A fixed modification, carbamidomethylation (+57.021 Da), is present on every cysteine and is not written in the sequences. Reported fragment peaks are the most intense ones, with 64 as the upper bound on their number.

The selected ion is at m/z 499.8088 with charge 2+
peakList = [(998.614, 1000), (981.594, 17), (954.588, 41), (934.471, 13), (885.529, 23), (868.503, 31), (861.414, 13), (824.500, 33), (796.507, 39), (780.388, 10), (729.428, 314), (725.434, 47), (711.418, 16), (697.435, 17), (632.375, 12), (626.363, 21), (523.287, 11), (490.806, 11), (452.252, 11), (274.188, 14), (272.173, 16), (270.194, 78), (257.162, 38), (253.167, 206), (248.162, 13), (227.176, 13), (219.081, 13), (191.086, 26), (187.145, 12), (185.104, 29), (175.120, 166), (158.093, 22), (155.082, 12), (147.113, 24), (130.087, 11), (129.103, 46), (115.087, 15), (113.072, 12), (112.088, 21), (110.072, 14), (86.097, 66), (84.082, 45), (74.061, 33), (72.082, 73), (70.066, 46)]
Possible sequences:
  IRPGTTVVR | 99%
PTMs: none; Chemical formula: C43H79N15O12; Error: -0.2 ppm; Intensity explained: 85%; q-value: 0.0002; From protein: D-lactate dehydrogenase (cytochrome) (SRIMR7_04535, A0ABY3YUR1); Precursor neutral mass: 997.603 Da; Order not fixed by the main ion series: G4-T6
Annotated peaks:
P immonium: 70.066
V immonium: 72.082
T immonium: 74.061
L/I immonium: 86.097
R-NH3 immonium: 112.088
int(PG): 155.082
y(1)-NH3: 158.093
y(1): 175.120
b(2)-NH3: 253.167
y(2)-NH3: 257.162
b(2): 270.194
y(2): 274.188
precursor-H2O 2+: 490.806
b(6): 626.363
y(6): 632.375
a(7): 697.435
y(7)-H2O: 711.418
b(7): 725.434
y(7): 729.428
a(8): 796.507
b(8): 824.500
y(8)-NH3: 868.503
y(8): 885.529
precursor: 998.614

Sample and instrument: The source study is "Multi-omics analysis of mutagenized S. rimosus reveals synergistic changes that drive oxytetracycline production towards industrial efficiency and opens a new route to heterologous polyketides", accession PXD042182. The material is from Streptomyces rimosus subsp. rimosus. Recorded for this sample: material: cells. Protease for the digest: trypsin. Recorded on Q Exactive HF. These are deconvoluted peaks, so an ion of higher charge, the precursor included, can appear at its 1+ m/z.